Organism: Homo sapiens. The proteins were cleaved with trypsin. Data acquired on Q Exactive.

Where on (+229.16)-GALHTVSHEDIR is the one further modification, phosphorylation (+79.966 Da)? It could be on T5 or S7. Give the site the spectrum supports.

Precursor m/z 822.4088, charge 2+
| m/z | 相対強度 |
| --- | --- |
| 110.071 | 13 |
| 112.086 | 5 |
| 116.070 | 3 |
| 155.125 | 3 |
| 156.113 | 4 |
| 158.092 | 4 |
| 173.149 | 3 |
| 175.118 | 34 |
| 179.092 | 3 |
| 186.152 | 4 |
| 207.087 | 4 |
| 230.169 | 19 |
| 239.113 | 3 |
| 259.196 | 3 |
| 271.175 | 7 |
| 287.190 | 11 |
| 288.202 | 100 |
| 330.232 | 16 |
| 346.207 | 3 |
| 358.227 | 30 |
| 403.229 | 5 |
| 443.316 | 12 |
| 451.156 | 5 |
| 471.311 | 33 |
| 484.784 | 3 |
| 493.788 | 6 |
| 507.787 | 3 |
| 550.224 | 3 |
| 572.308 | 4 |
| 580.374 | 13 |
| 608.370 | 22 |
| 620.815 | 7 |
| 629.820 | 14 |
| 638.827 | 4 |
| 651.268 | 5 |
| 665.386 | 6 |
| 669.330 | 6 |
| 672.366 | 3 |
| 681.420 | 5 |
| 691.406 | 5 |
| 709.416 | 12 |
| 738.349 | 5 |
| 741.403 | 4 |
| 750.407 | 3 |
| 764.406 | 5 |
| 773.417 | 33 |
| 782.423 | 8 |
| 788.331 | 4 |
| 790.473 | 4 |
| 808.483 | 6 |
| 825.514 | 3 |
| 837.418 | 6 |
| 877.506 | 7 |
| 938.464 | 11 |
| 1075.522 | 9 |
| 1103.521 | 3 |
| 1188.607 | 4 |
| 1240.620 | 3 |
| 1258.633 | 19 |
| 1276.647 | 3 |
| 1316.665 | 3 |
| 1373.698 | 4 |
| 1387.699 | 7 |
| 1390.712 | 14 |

S7 carries the modification: (+229.16)-GALHTVS(+79.97)HEDIR. A fit to b5 at 709.416 and b6 at 808.483 is obtained with S7 and not with T5.

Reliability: 99%
Ions assigned: 110.071: imm. H, 112.086: imm. R-NH3, 158.092: y1-NH3, 175.118: y1, 230.169: tag ion, 239.113: internal-HT, 259.196: a1, 271.175: y2-NH3, 287.190: b1, 288.202: y2, 330.232: a2, 358.227: b2, 403.229: y3, 443.316: a3, 471.311: b3, 507.787: b8-H3PO4²⁺, 572.308: b9-H3PO4²⁺, 580.374: a4, 608.370: b4, 629.820: b10-H3PO4²⁺, 669.330: y5, 681.420: a5, 691.406: b5-H2O, 709.416: b5, 738.349: y6-H3PO4, 773.417: parent-H3PO4²⁺, 790.473: b6-H2O, 808.483: b6, 837.418: y7-H3PO4, 877.506: b7-H3PO4, 938.464: y8-H3PO4, 1075.522: y9-H3PO4, 1188.607: y10-H3PO4, 1258.633: b10-H3PO4